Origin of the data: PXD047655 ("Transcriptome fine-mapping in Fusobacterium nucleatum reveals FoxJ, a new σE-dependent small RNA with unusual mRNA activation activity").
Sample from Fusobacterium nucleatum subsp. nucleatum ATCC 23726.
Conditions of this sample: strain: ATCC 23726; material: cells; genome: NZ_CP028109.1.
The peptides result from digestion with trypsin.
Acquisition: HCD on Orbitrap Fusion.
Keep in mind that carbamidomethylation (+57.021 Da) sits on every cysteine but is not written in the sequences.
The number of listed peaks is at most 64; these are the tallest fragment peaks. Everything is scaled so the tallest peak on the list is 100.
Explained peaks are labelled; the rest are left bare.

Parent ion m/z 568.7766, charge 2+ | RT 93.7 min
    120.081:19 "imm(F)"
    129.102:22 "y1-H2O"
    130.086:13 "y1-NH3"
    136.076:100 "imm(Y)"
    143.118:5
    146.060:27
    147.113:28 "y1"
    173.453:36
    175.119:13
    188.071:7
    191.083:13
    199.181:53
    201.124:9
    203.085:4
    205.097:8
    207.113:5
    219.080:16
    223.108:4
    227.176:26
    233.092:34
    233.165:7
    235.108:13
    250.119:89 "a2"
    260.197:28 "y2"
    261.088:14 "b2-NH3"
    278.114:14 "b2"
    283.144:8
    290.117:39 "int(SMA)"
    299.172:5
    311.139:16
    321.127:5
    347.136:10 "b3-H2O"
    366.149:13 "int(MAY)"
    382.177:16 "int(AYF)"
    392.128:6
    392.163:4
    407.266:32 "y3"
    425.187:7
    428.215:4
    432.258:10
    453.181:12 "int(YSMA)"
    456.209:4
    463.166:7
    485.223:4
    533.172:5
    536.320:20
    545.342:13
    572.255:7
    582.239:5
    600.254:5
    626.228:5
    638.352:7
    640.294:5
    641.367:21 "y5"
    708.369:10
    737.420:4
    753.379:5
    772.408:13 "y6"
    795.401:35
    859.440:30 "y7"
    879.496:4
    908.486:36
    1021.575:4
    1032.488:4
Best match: NYSMAYFLK 99%
PTMs: none
Precursor error: +1.3 ppm
Matched intensity: 49%
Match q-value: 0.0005
Protein's organism: Fusobacterium nucleatum
Measured neutral mass: 1135.539 Da
Residues whose order the peaks leave open: N1-Y2, A5-Y6